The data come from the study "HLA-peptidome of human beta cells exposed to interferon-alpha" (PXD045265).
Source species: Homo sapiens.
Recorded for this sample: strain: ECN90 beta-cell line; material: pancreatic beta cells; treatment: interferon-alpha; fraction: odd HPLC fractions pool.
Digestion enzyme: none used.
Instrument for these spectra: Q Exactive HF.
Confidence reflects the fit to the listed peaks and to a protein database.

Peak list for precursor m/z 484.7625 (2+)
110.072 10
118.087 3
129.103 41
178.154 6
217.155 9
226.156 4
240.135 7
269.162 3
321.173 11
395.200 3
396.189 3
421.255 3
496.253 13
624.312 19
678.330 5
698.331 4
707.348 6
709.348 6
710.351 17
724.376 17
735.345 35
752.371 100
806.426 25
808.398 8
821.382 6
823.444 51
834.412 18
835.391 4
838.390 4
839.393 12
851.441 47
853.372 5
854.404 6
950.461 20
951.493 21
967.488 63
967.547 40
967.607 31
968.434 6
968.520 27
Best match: KETHQQVV
P(correct): 0.99
Modifications: none
Calculated mass: 967.5087 Da
Intensity explained: 49%
Bond coverage: 4 of 7
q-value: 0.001
Protein match: Na(+)/H(+) exchange regulatory cofactor NHE-RF1 (NHERF1, O14745)
Order not shown by the fragments: K1-H4
Annotated peaks:
110.072 10 imm. H
118.087 3 y1+
129.103 41 ?
178.154 6 ?
217.155 9 y2+
226.156 4 ?
240.135 7 b2-H2O+
269.162 3 ?
321.173 11 ?
395.200 3 ?
396.189 3 ?
421.255 3 ?
496.253 13 b4+
624.312 19 b5+
678.330 5 ?
698.331 4 ?
707.348 6 ?
709.348 6 ?
710.351 17 ?
724.376 17 a6+
735.345 35 b6-NH3+
752.371 100 b6+
806.426 25 ?
808.398 8 ?
821.382 6 ?
823.444 51 a7+
834.412 18 b7-NH3+
835.391 4 ?
838.390 4 ?
839.393 12 ?
851.441 47 b7+
853.372 5 ?
854.404 6 ?
950.461 20 ?
951.493 21 ?
967.488 63 ?
967.547 40 ?
967.607 31 ?
968.434 6 ?
968.520 27 parent+